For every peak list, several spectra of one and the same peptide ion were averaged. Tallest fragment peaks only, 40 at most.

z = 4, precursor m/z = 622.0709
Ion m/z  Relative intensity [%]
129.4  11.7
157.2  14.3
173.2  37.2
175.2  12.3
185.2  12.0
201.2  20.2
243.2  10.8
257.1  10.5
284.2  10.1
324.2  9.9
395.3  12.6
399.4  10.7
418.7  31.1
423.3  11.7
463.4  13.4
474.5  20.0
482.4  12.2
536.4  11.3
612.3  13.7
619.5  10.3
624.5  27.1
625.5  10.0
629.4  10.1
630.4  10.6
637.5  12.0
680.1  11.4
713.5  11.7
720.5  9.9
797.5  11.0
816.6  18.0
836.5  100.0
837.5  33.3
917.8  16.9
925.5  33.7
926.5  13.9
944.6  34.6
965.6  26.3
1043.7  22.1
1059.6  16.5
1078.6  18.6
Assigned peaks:
175.2: y1
173.2: y3++
482.4: y4
624.5: y6
836.5: y8
418.7: y8++
965.6: y9
1078.6: y10
324.2: b3
423.3: b4
637.5: b6
797.5: b7
399.4: b7++
925.5: b8
463.4: b8++
157.2: y1-H2O
680.1: y13-H2O++
816.6: b15-H2O++
395.3: a4
536.4: b5 or y5-NH3
619.5: b6-H2O or b11++
625.5: y6 isotope
837.5: y8 isotope
926.5: b8 isotope
Assignment: EGHVLTC(cam)QIAQGLLEPDAAHAVR
Confidence in the match: very strong, 99%
Also possible: none
Mods: carbamidomethylation on C7
Explained intensity: 68%
Cleavages seen: 12 of 22
Residues whose order the peaks leave open: E1-H3, L5-T6, I9-L13, P16-D17, A21-V22

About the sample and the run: This one is from Zea mays. Spectra were acquired by HCD fragmentation. Expect fragment mass errors of up to 0.5 m/z.